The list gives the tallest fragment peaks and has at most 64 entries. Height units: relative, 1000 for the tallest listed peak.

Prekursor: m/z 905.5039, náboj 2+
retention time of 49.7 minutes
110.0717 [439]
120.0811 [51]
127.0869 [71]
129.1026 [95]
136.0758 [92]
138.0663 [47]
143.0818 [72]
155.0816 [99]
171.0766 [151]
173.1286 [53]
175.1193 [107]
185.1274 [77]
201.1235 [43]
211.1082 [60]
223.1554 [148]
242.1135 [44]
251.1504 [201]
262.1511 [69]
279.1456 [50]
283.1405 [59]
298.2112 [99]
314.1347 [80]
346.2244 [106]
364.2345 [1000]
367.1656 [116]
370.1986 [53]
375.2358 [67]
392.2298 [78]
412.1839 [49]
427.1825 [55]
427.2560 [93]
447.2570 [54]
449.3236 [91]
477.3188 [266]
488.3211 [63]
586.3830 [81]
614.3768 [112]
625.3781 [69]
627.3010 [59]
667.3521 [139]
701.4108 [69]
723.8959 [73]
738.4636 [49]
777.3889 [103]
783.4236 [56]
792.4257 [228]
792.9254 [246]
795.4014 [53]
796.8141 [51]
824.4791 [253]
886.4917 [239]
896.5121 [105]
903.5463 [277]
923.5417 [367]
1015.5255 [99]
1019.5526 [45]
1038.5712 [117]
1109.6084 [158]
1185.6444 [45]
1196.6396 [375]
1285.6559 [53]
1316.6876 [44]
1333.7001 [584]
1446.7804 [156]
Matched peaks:
175.1193  y1
262.1511  y2
375.2358  y3
488.3211  y4
625.3781  y5
738.4636  y6
923.5417  y8
1038.5712  y9
1109.6084  y10
1196.6396  y11
1333.7001  y12
667.3521  y12(2+)
1446.7804  y13
723.8959  y13(2+)
792.4257  y14(2+)
364.2345  b3
477.3188  b4
614.3768  b5
701.4108  b6
1185.6444  b11
783.4236  y14-18(2+)
346.2244  b3-18
449.3236  a4
586.3830  a5
896.5121  precursor-18(2+)
173.1286  internal-LS-28
201.1235  internal-LS
223.1554  internal-LH-28
251.1504  internal-LH
110.0717  immonium H
792.9254  y14(2+) 13C
Proposed peptides:
* LLHIHSADGQLHLLSR (0.90)
Modified residues: none
Error: -4.3 ppm
Bond coverage: 13 of 15
Protein match: Retrotransposon-like protein 1 (RTL1, A6NKG5)
Location: 1296-1311
Protein's organism: Homo sapiens
Observed mass: 1808.993 Da
Order not shown by the fragments: G9-Q10

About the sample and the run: The sample derives from Homo sapiens. The study follows nerve growth factor (NGF)-induced TrkA signaling over time in human neuroblastoma SH-SY5Y cells with tetracycline-inducible TrkA expression. Triple SILAC-labelled cells were stimulated with NGF for different times and analysed at the phosphoproteome, interactome and proteome level, in biological replicates. Each run mixes three time points, one per SILAC label. Sample details: strain: SH-SY5Y; material: cells; genotype: tetracycline-inducible TrkA expression, induced; treatment: NGF, unstimulated control (SILAC mix); method: Q Exactive, triple SILAC labelling; extract: whole proteome, fractionated; silac time points: 0, 24, 48 h; fraction: F2. The protein sample was treated with trypsin for digestion. Fragmentation technique: HCD.